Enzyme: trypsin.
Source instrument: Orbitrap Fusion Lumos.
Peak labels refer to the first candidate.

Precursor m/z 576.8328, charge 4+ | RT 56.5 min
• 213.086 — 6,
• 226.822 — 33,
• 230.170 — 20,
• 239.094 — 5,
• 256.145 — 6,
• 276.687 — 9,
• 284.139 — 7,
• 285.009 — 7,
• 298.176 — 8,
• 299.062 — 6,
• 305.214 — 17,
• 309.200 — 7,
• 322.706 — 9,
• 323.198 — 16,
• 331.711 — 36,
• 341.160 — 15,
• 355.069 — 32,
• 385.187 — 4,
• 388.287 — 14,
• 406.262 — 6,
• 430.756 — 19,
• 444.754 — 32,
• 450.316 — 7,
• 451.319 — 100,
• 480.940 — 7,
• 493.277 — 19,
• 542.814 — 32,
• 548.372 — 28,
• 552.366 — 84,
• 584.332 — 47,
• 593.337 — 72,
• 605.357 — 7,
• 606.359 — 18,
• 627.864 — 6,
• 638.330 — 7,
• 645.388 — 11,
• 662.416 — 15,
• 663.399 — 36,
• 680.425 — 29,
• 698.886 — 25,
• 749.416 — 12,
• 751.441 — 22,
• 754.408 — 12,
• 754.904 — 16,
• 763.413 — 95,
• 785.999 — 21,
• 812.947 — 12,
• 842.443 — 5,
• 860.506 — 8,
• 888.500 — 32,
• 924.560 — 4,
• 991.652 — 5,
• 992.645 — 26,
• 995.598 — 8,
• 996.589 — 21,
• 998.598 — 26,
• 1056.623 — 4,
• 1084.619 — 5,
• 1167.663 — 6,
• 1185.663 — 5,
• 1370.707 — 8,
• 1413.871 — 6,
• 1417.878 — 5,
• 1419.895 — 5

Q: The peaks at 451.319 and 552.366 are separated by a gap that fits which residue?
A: That is a gap of 101.047, so it matches threonine (T) (residue mass 101.048).

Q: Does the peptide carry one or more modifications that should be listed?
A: Affirmative: a TMTpro tag on K4 and a TMTpro tag on K15.

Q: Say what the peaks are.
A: 451.319 = y1, 552.366 = y2, 276.687 = y2 2+, 680.425 = y3, 751.441 = b4, 888.500 = b5, 444.754 = b5 2+, 493.277 = b6 2+, 1084.619 = b7, 542.814 = b7 2+, 1185.663 = b8, 593.337 = b8 2+, 763.413 = b11 2+, 812.947 = b12 2+, 662.416 = y3-H2O, 663.399 = y3-NH3, 331.711 = y3-H2O 2+, 1167.663 = b8-H2O, 584.332 = b8-H2O 2+, 754.408 = b11-H2O 2+, 754.904 = b11-NH3 2+, 860.506 = a5, 1056.623 = a7, 256.145 = internal-PW-CO, 284.139 = internal-PW, 298.176 = internal-PVT, 341.160 = internal-PWG, 385.187 = internal-TPW, 638.330 = internal-PVTPWG, 305.214 = whole tag

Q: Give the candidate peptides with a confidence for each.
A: NFGK(+304.21)HPVTPWGVQTK(+304.21)
Est. probability: 0.99
Other contenders: -